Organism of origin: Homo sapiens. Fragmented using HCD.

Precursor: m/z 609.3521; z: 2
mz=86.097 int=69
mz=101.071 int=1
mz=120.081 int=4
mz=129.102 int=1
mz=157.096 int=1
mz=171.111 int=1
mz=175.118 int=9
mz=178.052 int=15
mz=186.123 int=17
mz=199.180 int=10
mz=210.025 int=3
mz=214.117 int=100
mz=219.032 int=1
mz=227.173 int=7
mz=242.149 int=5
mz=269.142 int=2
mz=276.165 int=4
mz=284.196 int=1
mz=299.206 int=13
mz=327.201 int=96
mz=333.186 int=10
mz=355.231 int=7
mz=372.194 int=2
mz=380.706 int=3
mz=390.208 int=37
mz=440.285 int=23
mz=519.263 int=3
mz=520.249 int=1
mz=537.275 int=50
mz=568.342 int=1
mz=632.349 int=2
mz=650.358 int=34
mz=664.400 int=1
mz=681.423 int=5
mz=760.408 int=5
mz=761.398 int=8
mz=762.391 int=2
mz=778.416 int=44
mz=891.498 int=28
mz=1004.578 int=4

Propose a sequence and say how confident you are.
(carb)-GILLQLFGGTR
Conf.: confident

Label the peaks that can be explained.
175.118  y(1)
276.165  y(2)
333.186  y(3)
390.208  y(4)
537.275  y(5)
269.142  y(5)++
650.358  y(6)
778.416  y(7)
891.498  y(8)
1004.578  y(9)
214.117  b(2)
327.201  b(3)
440.285  b(4)
568.342  b(5)
681.423  b(6)
372.194  y(4)-H2O
519.263  y(5)-H2O
520.249  y(5)-NH3
632.349  y(6)-H2O
760.408  y(7)-H2O
380.706  y(7)-H2O++
664.400  b(6)-NH3
186.123  a(2)
299.206  a(3)
199.180  internal IL-CO
227.173  internal IL
242.149  internal LQ
355.231  internal LLQ
86.097  imm(L/I)
101.071  imm(Q)
120.081  imm(F)

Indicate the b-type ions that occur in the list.
b2, b3, b4, b5 and b6.

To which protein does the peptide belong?
DNA replication licensing factor MCM4 (MCM4, P33991), residues 479 to 489.